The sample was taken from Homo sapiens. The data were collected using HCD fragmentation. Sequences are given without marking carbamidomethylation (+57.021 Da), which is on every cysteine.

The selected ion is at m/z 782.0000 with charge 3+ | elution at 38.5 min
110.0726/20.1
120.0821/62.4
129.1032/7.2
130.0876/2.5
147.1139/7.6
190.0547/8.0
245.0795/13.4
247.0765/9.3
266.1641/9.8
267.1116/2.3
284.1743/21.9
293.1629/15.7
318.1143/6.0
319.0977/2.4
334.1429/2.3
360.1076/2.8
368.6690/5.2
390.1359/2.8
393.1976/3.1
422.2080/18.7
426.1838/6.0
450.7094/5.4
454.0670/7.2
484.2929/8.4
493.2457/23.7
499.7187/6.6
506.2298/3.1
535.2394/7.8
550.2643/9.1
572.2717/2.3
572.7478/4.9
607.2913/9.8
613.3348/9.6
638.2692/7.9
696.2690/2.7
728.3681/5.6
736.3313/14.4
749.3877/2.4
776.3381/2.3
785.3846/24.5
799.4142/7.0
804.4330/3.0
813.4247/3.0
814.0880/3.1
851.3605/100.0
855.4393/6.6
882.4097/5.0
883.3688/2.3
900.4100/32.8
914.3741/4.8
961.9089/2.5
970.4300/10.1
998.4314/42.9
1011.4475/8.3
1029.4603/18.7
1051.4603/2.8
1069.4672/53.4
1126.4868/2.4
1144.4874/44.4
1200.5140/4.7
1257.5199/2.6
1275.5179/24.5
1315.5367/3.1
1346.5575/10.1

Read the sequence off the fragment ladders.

Since the precursor at m/z 782.0000 has charge 3+, its neutral mass is 2342.978 Da.

y ladder (C-terminus first), start = water + proton (19.018):
y1 147.1139: +128.0961 = K
y2 284.1743: +137.0604 = H
y4 484.2929: +200.1186 = possibly L/I + S, or T + V
y5 613.3348: +129.0419 = E
y6 728.3681: +115.0333 = D
y7 785.3846: +57.0165 = G
y8 900.4100: +115.0254 = D
y9 1029.4603: +129.0503 = E
y10 1144.4874: +115.0271 = D
y11 1275.5179: +131.0305 = M
y12 1346.5575: +71.0396 = A
MH+ - last y ion: 997.43 = unidentified residues

The b-ion series, read from the N-terminus, with a start of 1.007 (one proton):
b ion 293.1629: +292.1556 = unidentified residues
b ion 422.2080: +129.0451 = E
b ion 493.2457: +71.0377 = A
b ion 550.2643: +57.0186 = G
b ion 607.2913: +57.0270 = G
b ion 736.3313: +129.0400 = E
b ion 851.3605: +115.0292 = D
b ion 998.4314: +147.0709 = F
b ion 1069.4672: +71.0358 = A
b ion 1200.5140: +131.0468 = M
b ion 1315.5367: +115.0227 = D

These steps get as far as {292.1556}EAGGEDFAMDEDGDE{200.1186}HK, leaving the gaps open.

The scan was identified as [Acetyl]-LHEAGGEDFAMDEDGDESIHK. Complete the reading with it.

292.1556 Da is [Acetyl]-LH, whose residues add up to 292.154.
200.1186 Da is SI, whose residues add up to 200.116.
Its calculated mass is 2342.960 Da, and the precursor gives 2342.978.

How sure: near certain, 99%
Fragment matches: 110.0726 imm(H), 120.0821 imm(F), 129.1032 y1-H2O, 130.0876 y1-NH3, 147.1139 y1, 245.0795 internal ED, 247.0765 internal MD, 266.1641 y2-H2O, 267.1116 internal HE, 284.1743 y2, 293.1629 b2, 318.1143 internal AMD, 334.1429 internal DFA, 360.1076 internal DED, 368.6690 b7++, 393.1976 y7++, 422.2080 b3, 426.1838 b8++, 450.7094 y8++, 484.2929 y4, 493.2457 b4, 499.7187 b9++, 506.2298 y9-H2O++, 535.2394 b10++, 550.2643 b5, 572.7478 y10++, 607.2913 b6, 613.3348 y5, 638.2692 y11++, 728.3681 y6, 736.3313 b7, 785.3846 y7, 851.3605 b8, 882.4097 y8-H2O, 900.4100 y8, 961.9089 y18++, 970.4300 a9, 998.4314 b9, 1011.4475 y9-H2O, 1029.4603 y9, 1051.4603 b10-H2O, 1069.4672 b10, 1126.4868 y10-H2O, 1144.4874 y10, 1200.5140 b11, 1257.5199 y11-H2O, 1275.5179 y11, 1315.5367 b12, 1346.5575 y12